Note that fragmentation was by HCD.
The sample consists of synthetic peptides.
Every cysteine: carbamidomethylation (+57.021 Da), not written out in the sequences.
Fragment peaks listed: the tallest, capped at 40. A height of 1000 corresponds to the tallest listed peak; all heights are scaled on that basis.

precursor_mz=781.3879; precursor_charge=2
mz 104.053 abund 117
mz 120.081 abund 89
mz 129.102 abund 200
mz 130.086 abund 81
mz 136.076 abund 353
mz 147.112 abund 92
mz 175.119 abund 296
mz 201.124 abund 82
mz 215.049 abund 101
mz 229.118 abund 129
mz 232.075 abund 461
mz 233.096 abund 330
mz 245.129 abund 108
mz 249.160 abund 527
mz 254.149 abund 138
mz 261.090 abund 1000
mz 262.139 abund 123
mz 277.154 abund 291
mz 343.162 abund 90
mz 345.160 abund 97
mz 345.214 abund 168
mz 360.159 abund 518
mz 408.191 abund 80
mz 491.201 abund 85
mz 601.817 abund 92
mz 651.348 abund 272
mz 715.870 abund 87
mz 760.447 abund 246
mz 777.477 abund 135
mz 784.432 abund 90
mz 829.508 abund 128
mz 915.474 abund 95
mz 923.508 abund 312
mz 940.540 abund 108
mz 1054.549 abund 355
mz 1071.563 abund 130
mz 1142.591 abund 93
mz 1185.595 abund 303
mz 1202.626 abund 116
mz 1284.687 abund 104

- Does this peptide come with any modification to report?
  No modification to report.

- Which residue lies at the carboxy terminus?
  Arginine, R.

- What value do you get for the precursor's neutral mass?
  The calculation (m/z − 1.00728) × 2 returns 1560.761 Da.

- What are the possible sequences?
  {"MEVMMYGLYRLR": 0.99}

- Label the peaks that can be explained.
  261.090 is b2 | 249.160 is LY-CO internal | 360.159 is b3 | 1054.549 is y8-NH3 | 136.076 is immonium Y | 233.096 is a2 | 923.508 is y7-NH3 | 1185.595 is y9-NH3 | 175.119 is y1 | 277.154 is LY internal | 651.348 is y10++ | 760.447 is y6-NH3 | 777.477 is y6 | 1071.563 is y8 | 229.118 is EV internal | 104.053 is immonium M | 1202.626 is y9 | 940.540 is y7 | 601.817 is y9++ | 715.870 is y11++ | 491.201 is b4 | 201.124 is EV-CO internal

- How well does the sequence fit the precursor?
  Theoretical m/z = 781.3880, thus error = -0.2 ppm.